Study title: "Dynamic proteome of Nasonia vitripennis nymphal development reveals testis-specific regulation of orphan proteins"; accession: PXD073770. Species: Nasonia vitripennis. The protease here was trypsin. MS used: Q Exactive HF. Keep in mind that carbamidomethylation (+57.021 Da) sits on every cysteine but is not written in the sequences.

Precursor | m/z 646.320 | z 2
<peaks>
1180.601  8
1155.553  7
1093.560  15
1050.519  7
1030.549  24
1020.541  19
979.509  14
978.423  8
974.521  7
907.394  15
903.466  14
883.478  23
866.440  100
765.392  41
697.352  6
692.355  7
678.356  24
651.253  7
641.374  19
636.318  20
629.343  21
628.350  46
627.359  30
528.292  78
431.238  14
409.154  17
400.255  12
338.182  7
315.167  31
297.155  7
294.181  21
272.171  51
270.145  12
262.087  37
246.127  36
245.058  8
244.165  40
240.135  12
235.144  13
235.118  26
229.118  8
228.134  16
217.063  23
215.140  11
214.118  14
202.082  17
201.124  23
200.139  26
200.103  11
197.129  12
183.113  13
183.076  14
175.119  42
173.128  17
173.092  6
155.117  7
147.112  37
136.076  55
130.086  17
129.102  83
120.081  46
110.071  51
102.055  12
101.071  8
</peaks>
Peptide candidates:
1. M[Oxidation]NFNQLPHFK (0.90)
Modifications: oxidation on M1
Chemical formula: C59H86N16O15S
Calculated monoisotopic mass: 1290.6179 Da
Explained intensity: 40%
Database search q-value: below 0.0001
Order taken from the database: M1-N2, N4-Q5
Fragment assignments:
<peaks>
1180.601  8 <unknown>
1155.553  7 <unknown>
1093.560  15 <unknown>
1050.519  7 <unknown>
1030.549  24 <y8>
1020.541  19 <unknown>
979.509  14 <unknown>
978.423  8 <unknown>
974.521  7 <unknown>
907.394  15 <unknown>
903.466  14 <unknown>
883.478  23 <y7>
866.440  100 <y7-NH3>
765.392  41 <unknown>
697.352  6 <unknown>
692.355  7 <unknown>
678.356  24 <unknown>
651.253  7 <b5>
641.374  19 <y5>
636.318  20 <unknown>
629.343  21 <unknown>
628.350  46 <unknown>
627.359  30 <unknown>
528.292  78 <y4>
431.238  14 <y3>
409.154  17 <b3>
400.255  12 <unknown>
338.182  7 <unknown>
315.167  31 <unknown>
297.155  7 <unknown>
294.181  21 <y2>
272.171  51 <unknown>
270.145  12 <unknown>
262.087  37 <b2>
246.127  36 <unknown>
245.058  8 <b2-NH3>
244.165  40 <unknown>
240.135  12 <unknown>
235.144  13 <unknown>
235.118  26 <unknown>
229.118  8 <unknown>
228.134  16 <unknown>
217.063  23 <unknown>
215.140  11 <unknown>
214.118  14 <unknown>
202.082  17 <unknown>
201.124  23 <unknown>
200.139  26 <unknown>
200.103  11 <unknown>
197.129  12 <unknown>
183.113  13 <unknown>
183.076  14 <unknown>
175.119  42 <unknown>
173.128  17 <unknown>
173.092  6 <unknown>
155.117  7 <unknown>
147.112  37 <y1>
136.076  55 <unknown>
130.086  17 <y1-NH3>
129.102  83 <y1-H2O>
120.081  46 <Imm-F>
110.071  51 <Imm-H>
102.055  12 <unknown>
101.071  8 <Imm-Q>
</peaks>